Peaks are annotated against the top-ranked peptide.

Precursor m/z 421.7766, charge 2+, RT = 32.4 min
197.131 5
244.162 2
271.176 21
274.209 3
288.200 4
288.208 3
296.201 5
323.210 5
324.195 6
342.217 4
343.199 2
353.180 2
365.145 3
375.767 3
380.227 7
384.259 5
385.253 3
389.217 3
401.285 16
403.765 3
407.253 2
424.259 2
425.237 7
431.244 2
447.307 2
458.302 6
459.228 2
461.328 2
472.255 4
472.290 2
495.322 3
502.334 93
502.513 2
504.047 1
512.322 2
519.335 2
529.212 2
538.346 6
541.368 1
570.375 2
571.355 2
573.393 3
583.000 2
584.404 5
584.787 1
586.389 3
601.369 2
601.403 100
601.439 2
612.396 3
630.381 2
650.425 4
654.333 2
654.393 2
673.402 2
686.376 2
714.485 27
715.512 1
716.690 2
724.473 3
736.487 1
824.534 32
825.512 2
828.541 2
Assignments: 288.200 = y2; 401.285 = y3; 502.334 = y4; 601.403 = y5; 714.485 = y6; 271.176 = y2-NH3; 384.259 = y3-NH3; 323.210 = b3-H2O; 424.259 = b4-H2O; 425.237 = b4-NH3; 650.425 = b6-H2O
Putative IDs:
1) QIVTLLR, probability 0.99
Modifications: none; Elemental formula: C38H71N11O10; Mass error: +0.1 ppm; Share of listed intensity explained: 62%; Bond coverage: 5 of 6; Protein match: Nickel import system ATP-binding protein NikD (BruAb2_0688, Q577T9); Position in protein: 460-466; Organism: Brucella abortus; Precursor neutral mass: 841.539 Da

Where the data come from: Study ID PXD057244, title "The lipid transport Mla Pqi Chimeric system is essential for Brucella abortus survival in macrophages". The sample material stems from Brucella abortus. Experimental condition: material: cell lysate; extract: Strep-tag affinity pull-down of MpcA (MagStrep XT beads). The proteins were cleaved with trypsin. MS/MS acquired on timsTOF Pro.